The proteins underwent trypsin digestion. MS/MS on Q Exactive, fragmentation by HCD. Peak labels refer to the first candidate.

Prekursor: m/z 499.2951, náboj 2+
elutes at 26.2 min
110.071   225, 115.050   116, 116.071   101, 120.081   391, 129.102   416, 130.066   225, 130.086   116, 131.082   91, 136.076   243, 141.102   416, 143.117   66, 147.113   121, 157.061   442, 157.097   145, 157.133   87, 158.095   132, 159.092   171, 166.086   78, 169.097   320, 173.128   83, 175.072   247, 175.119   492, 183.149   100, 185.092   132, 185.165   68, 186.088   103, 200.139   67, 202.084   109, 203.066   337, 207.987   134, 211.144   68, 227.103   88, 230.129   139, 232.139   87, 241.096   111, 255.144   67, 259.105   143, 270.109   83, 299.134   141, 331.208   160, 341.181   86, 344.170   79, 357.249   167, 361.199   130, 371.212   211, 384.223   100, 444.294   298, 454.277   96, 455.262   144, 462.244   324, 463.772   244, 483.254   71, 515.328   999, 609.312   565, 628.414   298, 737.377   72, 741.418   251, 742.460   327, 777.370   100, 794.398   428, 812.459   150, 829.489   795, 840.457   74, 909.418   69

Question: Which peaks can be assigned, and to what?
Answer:
175.12  y1 +R
232.14  y2 +G
331.21  y3 +V
444.29  y4 +I
515.33  y5 +A
628.41  y6 +L
742.46  y7 +N
829.49  y8 +S
463.77  y9^2 +P
169.10  b2 +AP
483.25  b5 +SNL
158.10  y1-NH3
812.46  y8-NH3
455.26  y9-NH3^2
141.10  a2
299.13  internal-PSN

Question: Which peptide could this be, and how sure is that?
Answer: APSNLAIVGR [very strong, 99%]

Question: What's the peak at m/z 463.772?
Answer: At m/z 463.772 the ion is y9^2, which denotes the last 9 residues (PSNLAIVGR), charge 2+.